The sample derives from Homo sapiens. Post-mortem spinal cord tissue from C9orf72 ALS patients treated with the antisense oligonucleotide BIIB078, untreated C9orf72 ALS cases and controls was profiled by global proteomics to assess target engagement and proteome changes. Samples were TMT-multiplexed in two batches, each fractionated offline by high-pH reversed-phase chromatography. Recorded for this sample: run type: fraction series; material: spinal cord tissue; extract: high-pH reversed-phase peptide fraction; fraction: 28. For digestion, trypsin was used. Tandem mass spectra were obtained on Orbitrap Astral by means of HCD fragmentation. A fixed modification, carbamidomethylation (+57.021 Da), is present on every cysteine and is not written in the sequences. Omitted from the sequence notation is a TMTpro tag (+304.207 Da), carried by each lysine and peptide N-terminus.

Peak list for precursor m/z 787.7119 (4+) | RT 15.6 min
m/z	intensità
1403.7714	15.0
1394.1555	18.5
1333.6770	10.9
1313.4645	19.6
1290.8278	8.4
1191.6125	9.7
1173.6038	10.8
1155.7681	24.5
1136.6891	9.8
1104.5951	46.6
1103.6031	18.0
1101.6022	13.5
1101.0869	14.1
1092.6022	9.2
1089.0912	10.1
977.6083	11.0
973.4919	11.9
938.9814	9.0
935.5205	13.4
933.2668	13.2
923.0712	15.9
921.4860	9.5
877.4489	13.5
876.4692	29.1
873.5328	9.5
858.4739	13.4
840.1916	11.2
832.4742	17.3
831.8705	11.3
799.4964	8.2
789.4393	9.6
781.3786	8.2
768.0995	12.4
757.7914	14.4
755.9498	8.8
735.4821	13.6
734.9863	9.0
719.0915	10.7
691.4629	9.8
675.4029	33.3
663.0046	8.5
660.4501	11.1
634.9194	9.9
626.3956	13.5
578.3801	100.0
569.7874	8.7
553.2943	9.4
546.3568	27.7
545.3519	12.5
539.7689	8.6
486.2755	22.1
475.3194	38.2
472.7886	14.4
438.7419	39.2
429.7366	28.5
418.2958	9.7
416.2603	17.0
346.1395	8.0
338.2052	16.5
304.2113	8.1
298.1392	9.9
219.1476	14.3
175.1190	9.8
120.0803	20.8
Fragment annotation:
- 578.3801: y7++
- 1104.5951: b8
- 475.3194: b2
- 675.4029: b4
- 876.4692: b6
- 546.3568: b3
- 1155.7681: y7
- 120.0803: Imm-F
- 416.2603: y3
- 1403.7714: b11
- 735.4821: y10++ 13C
- 626.3956: y5
- 858.4739: b6-H2O
- 1173.6038: b9-H2O
- 634.9194: y8++
- 691.4629: y9++
- 175.1190: y1
- 1136.6891: y17++
- 1191.6125: b9
- 789.4393: b5
- 734.9863: y10++
- 799.4964: y11++
Best candidate: GLAENSLDSLVFESLIPKPILQR (very strong, 99%)
Mods: only the fixed ones
Chemical formula: C131[13C]14H241N31[15N]4O41
Share of listed intensity explained: 46%
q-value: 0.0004
From protein: Neuron navigator 2 (NAV2, Q8IVL1)
Location: 2120-2142
Observed mass: 3146.818 Da